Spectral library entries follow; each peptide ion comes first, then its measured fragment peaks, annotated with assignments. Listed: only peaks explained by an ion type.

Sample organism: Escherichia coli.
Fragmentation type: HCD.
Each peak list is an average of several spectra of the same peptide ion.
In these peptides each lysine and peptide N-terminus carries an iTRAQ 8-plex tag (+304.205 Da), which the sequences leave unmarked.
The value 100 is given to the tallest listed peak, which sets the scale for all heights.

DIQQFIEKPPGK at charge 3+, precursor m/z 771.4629
101.0717 13 Imm-Q
303.2010 10 y3++
305.2104 31 cleaved tag
351.7262 19 y4++
420.2385 86 b1+
451.3179 31 y1+
508.3397 17 y2+
533.3243 24 b2+
605.3928 36 y3+
661.3814 25 b3+
702.4459 100 y4+
789.4412 30 b4+
805.9707 14 b8++
936.5101 28 b5+
1049.5963 13 b6+
1178.6393 19 b7+
Chance of being right: 99%

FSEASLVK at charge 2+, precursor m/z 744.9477
305.2103 51 cleaved tag
424.2850 21 a1+
451.3175 100 y1+
539.3118 17 b2+
550.3866 32 y2+
668.3552 30 b3+
739.3928 26 b4+
808.4124 26 b5-H2O+
826.4230 34 b5+
921.4981 21 b6-H2O+
939.5094 27 b6+
1037.6125 23 y7+
Chance of being right: 99%